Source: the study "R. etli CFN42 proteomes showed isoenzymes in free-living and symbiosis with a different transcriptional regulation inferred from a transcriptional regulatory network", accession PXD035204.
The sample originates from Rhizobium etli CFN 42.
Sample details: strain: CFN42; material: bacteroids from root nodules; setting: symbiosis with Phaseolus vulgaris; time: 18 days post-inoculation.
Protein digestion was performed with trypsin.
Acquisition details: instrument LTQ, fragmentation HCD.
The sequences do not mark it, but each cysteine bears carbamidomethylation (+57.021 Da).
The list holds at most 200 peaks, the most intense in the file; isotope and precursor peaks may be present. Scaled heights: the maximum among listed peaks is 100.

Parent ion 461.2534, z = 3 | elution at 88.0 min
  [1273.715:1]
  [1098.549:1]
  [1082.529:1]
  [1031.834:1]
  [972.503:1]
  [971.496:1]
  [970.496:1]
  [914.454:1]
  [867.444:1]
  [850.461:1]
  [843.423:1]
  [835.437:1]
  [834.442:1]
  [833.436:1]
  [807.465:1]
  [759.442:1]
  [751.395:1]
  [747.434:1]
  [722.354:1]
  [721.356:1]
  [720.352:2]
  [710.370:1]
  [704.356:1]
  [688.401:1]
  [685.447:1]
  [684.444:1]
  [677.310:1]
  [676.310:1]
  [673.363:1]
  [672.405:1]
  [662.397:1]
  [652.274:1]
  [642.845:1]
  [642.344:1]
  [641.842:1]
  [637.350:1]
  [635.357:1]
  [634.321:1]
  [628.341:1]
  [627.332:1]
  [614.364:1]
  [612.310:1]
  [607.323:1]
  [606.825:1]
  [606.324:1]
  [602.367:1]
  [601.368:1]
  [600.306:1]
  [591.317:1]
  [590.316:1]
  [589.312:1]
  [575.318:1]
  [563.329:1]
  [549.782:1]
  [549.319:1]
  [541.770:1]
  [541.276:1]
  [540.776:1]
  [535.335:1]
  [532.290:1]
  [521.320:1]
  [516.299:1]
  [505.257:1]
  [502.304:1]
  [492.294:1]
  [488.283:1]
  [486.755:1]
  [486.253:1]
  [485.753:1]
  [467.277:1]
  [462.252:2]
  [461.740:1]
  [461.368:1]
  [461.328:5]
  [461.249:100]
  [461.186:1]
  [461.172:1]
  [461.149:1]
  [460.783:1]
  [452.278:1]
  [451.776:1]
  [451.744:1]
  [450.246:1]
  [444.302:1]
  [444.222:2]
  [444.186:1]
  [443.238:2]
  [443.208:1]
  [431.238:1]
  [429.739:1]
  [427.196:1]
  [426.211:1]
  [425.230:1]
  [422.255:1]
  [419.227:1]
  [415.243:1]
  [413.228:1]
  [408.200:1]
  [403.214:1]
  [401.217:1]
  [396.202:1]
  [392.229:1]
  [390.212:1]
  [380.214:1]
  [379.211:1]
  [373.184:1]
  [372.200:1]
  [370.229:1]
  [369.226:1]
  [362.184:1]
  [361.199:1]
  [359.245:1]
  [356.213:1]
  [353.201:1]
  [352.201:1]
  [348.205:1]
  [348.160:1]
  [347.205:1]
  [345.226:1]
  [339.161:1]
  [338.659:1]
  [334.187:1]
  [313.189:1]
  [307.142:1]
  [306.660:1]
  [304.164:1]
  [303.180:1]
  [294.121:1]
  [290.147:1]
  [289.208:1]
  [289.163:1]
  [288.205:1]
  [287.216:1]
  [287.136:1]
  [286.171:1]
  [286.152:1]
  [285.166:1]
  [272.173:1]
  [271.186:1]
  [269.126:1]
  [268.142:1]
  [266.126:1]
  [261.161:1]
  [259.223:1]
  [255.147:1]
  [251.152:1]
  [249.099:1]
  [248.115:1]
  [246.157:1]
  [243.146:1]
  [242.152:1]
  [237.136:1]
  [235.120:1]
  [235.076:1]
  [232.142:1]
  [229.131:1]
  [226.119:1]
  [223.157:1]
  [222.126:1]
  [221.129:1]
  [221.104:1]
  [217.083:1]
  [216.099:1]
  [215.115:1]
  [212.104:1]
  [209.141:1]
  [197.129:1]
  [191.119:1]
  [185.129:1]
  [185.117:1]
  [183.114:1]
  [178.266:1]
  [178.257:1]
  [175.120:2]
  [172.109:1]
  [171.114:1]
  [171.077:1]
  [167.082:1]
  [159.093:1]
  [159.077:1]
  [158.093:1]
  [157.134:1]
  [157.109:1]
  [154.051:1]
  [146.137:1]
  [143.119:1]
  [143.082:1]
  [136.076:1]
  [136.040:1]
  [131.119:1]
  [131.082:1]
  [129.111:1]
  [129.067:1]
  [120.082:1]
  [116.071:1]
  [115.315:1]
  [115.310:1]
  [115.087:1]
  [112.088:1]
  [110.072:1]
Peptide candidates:
#1 VAIQHLMGYPPR	high
Molecular formula: C63H100N18O15S | Mass error: +3.4 ppm | Share of listed intensity explained: 12% | Bonds covered: 11 of 11 | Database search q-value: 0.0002 | Protein's organism: Rhizobium etli | Observed mass: 1380.738 Da
Fragment assignments: 110.072 -> Imm-H, 112.088 -> Imm-R-NH3, 136.076 -> Imm-Y, 143.119 -> a_2, 157.109 -> y_1-H2O, 158.093 -> y_1-NH3, 171.114 -> b_2, 175.120 -> y_1, 185.117 -> y_3²⁺, 255.147 -> y_2-NH3, 272.173 -> y_2, 313.189 -> internal AIQ, 352.201 -> y_3-NH3, 353.201 -> y_3-NH3 isotope, 369.226 -> y_3, 370.229 -> y_3 isotope, 379.211 -> internal IQH, 380.214 -> internal IQH isotope, 450.246 -> internal AIQH, 485.753 -> y_8²⁺, 486.253 -> y_8²⁺ isotope, 486.755 -> y_8²⁺ 2nd isotope, 492.294 -> internal IQHL, 521.320 -> a_5, 532.290 -> y_4, 549.319 -> b_5, 549.782 -> y_9²⁺, 589.312 -> y_5, 590.316 -> y_5 isotope, 591.317 -> y_5 2nd isotope, 606.324 -> y_10²⁺, 606.825 -> y_10²⁺ isotope, 607.323 -> y_10²⁺ 2nd isotope, 641.842 -> y_11²⁺, 642.344 -> y_11²⁺ isotope, 642.845 -> y_11²⁺ 2nd isotope, 662.397 -> b_6, 720.352 -> y_6, 721.356 -> y_6 isotope, 722.354 -> y_6 2nd isotope, 833.436 -> y_7, 834.442 -> y_7 isotope, 850.461 -> b_8, 970.496 -> y_8, 971.496 -> y_8 isotope, 972.503 -> y_8 2nd isotope, 1098.549 -> y_9